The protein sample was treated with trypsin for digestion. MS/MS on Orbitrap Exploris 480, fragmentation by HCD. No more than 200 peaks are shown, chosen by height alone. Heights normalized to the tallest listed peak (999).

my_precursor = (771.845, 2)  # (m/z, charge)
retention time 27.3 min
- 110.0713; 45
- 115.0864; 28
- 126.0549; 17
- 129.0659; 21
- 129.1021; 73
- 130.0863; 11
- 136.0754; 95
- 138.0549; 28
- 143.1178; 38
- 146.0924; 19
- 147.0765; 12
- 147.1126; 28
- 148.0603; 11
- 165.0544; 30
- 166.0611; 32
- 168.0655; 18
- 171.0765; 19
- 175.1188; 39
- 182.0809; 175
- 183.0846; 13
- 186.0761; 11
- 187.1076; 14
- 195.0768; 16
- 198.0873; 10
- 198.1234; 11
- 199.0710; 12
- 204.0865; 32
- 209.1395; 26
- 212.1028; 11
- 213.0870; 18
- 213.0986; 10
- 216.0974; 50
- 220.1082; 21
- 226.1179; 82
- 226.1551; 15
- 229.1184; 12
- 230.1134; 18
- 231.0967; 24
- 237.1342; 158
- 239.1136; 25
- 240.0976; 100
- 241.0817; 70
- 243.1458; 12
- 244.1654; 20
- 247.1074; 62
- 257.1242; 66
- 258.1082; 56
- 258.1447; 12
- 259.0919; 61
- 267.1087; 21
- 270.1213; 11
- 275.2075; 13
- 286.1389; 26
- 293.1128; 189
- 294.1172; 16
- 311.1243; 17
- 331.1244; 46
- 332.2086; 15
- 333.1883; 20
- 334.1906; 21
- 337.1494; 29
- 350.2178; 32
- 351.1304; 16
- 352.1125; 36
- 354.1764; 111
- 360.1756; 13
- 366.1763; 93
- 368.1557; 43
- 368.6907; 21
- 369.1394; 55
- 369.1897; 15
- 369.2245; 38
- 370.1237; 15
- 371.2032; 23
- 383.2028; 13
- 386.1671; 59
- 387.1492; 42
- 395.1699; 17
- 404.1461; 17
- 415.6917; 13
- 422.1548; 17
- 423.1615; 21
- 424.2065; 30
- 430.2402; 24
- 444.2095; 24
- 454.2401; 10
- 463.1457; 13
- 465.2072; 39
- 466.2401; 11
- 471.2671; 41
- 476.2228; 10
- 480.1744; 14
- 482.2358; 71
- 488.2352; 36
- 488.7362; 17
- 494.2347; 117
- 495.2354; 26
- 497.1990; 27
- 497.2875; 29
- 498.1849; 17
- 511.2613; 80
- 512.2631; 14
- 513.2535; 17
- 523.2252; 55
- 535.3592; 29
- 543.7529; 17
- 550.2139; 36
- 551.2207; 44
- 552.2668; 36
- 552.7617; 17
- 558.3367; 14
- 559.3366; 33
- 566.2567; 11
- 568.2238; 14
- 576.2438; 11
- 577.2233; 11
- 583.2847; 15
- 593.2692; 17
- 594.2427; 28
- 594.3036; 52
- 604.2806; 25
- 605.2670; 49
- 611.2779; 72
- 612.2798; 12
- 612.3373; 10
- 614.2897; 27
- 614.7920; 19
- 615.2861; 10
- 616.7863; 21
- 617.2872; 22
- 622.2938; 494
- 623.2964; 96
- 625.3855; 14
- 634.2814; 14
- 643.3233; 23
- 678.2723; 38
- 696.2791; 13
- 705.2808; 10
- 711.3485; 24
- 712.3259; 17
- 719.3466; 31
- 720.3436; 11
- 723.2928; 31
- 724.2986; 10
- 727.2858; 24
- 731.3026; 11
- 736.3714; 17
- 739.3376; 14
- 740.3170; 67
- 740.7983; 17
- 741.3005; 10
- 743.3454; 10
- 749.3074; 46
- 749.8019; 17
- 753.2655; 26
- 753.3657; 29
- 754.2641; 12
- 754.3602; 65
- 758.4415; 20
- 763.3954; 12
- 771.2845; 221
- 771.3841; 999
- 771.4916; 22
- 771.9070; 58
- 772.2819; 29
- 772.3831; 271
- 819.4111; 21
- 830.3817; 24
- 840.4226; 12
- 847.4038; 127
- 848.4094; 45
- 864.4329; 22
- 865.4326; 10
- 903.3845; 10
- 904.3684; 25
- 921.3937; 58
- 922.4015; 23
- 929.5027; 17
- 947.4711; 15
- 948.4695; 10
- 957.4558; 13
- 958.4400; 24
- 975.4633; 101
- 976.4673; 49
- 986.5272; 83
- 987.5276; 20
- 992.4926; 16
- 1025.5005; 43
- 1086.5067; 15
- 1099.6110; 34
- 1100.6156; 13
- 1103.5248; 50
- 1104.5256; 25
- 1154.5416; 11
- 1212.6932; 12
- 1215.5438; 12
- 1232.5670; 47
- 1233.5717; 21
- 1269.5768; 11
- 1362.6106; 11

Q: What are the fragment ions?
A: 110.0713 H immonium; 136.0754 Y immonium; 182.0809 y1+; 183.0846 y1+ isotope; 198.1234 internal-QP-CO; 209.1395 a2+; 226.1179 internal-QP; 230.1134 internal-EQ-CO; 231.0967 internal-EE-CO; 237.1342 b2+; 239.1136 internal-HE-CO; 240.0976 internal-EQ-H2O; 241.0817 internal-EE-H2O; 257.1242 internal-QQ; 258.1082 internal-EQ; 259.0919 internal-EE; 267.1087 internal-HE; 293.1128 y2-H2O+; 294.1172 y2-H2O+ isotope; 311.1243 y2+; 354.1764 internal-QQP; 360.1756 b6++; 366.1763 b3+; 368.1557 internal-EQQ-H2O; 369.1394 internal-QEE-H2O; 386.1671 internal-EQQ; 387.1492 internal-QEE; 395.1699 internal-HEQ; 415.6917 b7-NH3++; 422.1548 y3-H2O+; 424.2065 b7++; 466.2401 a4+; 476.2228 b4-H2O+; 482.2358 internal-QQPQ; 488.2352 b8++; 488.7362 b8++ isotope; 494.2347 b4+; 495.2354 b4+ isotope; 523.2252 internal-HEQQ; 543.7529 b9-NH3++; 550.2139 y4-H2O+; 552.2668 b9++; 568.2238 y4+; 604.2806 b5-H2O+; 605.2670 b5-NH3+; 611.2779 internal-PQQQE; 612.2798 internal-PQQQE isotope; 616.7863 b10++; 617.2872 b10++ isotope; 622.2938 b5+; 623.2964 b5+ isotope; 678.2723 y5-H2O+; 696.2791 y5+; 719.3466 b6+; 720.3436 b6+ isotope; 740.3170 internal-PQQQEE; 819.4111 a7+; 830.3817 b7-NH3+; 847.4038 b7+; 848.4094 b7+ isotope; 903.3845 y7-H2O+; 904.3684 y7-NH3+; 921.3937 y7+; 922.4015 y7+ isotope; 947.4711 a8+; 948.4695 a8+ isotope; 957.4558 b8-H2O+; 958.4400 b8-NH3+; 975.4633 b8+; 976.4673 b8+ isotope; 1103.5248 b9+; 1104.5256 b9+ isotope; 1215.5438 b10-NH3+; 1232.5670 b10+; 1233.5717 b10+ isotope

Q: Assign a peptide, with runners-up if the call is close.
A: VHEQQPQQQEEY
Probability correct: 99%
Also possible: none

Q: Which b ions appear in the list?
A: b2, b3, b4, b5, b6, b7, b8, b9 and b10.